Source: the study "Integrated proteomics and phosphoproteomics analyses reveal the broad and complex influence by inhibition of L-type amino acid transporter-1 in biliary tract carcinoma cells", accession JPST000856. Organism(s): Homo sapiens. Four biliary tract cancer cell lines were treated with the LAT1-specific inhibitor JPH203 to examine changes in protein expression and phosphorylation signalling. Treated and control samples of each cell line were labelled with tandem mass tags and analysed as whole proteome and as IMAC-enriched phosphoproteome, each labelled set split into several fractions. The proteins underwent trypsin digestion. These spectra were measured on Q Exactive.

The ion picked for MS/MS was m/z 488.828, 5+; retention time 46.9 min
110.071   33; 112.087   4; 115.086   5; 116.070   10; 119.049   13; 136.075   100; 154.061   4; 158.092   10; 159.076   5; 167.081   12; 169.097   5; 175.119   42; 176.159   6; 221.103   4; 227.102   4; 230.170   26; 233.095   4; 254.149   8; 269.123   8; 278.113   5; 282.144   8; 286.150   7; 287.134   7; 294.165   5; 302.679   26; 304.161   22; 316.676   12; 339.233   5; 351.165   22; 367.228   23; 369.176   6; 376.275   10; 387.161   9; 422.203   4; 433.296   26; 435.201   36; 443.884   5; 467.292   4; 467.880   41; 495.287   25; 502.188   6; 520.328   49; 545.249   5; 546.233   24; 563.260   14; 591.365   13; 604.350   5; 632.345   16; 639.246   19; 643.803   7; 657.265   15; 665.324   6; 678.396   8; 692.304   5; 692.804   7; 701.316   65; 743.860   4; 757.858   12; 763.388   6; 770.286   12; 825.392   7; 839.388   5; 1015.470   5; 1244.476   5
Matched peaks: y1+ = 175.12 | y2+ = 304.16 | y3+ = 435.20 | y4+ = 563.26 | y5+ = 692.30 | b1+ = 367.23 | b2+ = 495.29 | b3+ = 632.35 | b3++ = 316.68 | b4+ = 763.39 | b6+ = 1015.47 | b8++ = 643.80 | b9++ = 701.32 | b9+++ = 467.88 | b10++ = 757.86 | b11++ = 839.39 | y1-NH3+ = 158.09 | y2-H2O+ = 286.15 | y2-NH3+ = 287.13 | y4-H2O+ = 545.25 | y4-NH3+ = 546.23 | b9-NH3++ = 692.80 | a1+ = 339.23 | a2+ = 467.29 | a3+ = 604.35 | internal-DRD = 387.16 | internal-DRDD = 502.19 | imm. H = 110.07 | imm. R-NH3 = 112.09 | imm. Y = 136.08 | cleaved tag = 230.17
What it could be: {"[TMT6plex]-HQHMHDRDDLYAEQMER": 0.99}
Chemical formula: C98[13C]4H155N32[15N]O33S2 | Bonds covered: 14 of 16 | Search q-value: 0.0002 | Order taken from the database: H5-D6, R7-D8